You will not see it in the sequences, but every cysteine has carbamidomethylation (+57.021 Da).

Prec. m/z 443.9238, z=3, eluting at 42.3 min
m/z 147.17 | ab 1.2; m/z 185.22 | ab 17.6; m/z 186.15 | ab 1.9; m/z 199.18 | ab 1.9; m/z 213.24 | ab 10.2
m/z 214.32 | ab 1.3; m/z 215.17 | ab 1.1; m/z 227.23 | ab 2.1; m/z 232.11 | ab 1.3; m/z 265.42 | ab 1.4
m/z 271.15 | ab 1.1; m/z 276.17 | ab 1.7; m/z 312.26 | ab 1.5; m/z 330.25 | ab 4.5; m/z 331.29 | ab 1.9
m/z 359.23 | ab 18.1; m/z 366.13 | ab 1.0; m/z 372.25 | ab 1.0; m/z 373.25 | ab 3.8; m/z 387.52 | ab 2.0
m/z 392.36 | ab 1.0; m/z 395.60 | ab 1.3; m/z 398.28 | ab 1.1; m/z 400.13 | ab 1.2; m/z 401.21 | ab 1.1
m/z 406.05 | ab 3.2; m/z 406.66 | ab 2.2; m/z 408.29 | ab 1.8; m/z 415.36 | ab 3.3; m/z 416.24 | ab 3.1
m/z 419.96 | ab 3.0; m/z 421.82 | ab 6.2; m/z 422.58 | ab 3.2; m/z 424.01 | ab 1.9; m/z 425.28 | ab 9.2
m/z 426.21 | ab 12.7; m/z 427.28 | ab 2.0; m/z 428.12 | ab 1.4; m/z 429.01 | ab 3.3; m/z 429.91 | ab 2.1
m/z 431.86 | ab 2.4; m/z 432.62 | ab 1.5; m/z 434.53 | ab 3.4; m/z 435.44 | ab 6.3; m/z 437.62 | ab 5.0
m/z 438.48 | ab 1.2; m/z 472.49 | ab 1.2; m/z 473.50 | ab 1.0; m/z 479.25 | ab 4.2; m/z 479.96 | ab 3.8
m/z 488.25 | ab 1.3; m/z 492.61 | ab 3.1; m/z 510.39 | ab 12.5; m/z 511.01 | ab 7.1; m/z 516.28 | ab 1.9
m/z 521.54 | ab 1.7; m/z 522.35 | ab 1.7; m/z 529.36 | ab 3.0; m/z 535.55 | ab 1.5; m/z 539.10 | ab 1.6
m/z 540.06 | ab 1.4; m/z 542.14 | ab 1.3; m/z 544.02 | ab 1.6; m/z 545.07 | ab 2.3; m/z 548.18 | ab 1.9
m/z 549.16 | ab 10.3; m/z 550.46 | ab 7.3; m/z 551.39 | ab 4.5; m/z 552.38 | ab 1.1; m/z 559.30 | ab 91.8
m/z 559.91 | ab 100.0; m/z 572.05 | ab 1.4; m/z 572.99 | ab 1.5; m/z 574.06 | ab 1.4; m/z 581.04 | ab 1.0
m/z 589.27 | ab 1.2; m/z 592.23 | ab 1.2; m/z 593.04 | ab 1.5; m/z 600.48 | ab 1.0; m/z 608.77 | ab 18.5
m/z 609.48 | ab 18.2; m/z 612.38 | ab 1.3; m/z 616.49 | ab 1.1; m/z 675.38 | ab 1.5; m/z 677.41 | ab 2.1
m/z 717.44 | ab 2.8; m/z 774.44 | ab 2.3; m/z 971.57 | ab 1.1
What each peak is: y4 (529.36), y7 2+ (421.82), y9 2+ (559.30), y10 2+ (608.77), b2 (213.24), a2 (185.22)
Match: LVCDVVDRILK, 99%
Modified residues: only the fixed ones
Formula: C58H104N16O17S
Precursor mass error: +0.7 ppm
Precursor neutral mass: 1328.750 Da
Residues the ladder does not order: C3-D4, V5-D7, R8-K11

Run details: Experimental condition: run type: standard; material: synthetic tryptic peptide pool. The spectra come from Orbitrap Fusion ETD, and fragmentation was by CID. MS2 resolution: low (0.5 m/z tolerance). No biological sample was used; the peptides were synthesised.